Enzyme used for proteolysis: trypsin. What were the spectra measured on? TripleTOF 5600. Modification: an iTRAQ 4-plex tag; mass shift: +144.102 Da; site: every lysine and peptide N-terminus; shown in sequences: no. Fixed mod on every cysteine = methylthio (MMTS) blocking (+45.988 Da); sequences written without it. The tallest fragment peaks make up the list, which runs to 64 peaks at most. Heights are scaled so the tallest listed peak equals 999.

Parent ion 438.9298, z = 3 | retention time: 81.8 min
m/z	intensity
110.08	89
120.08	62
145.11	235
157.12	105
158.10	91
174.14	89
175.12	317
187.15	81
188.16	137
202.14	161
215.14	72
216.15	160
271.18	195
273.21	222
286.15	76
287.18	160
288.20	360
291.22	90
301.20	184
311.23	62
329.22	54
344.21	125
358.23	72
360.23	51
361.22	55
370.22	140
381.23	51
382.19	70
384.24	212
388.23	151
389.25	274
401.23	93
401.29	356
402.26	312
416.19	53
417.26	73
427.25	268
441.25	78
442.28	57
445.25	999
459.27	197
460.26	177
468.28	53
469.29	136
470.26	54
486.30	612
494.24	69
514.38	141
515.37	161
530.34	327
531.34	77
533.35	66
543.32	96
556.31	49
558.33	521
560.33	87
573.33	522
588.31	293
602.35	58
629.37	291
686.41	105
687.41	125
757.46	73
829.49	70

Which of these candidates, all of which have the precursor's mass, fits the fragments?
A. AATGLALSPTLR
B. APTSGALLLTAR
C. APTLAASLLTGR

Candidate A, AATGLALSPTLR. Matching b and y ions: 12 for A, 1 for B and 1 for C.

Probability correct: 99%
Fragment matches:
ion	m/z
TL internal	215.14
b2	287.18
y2	288.20
a3	360.23
b3-H2O	370.22
b3	388.23
y3	389.25
a4	417.26
b4-H2O	427.25
b4	445.25
y4	486.30
a5	530.34
y5-NH3	556.31
b5	558.33
y5	573.33
b6	629.37
y6	686.41
y7	757.46
b8	829.49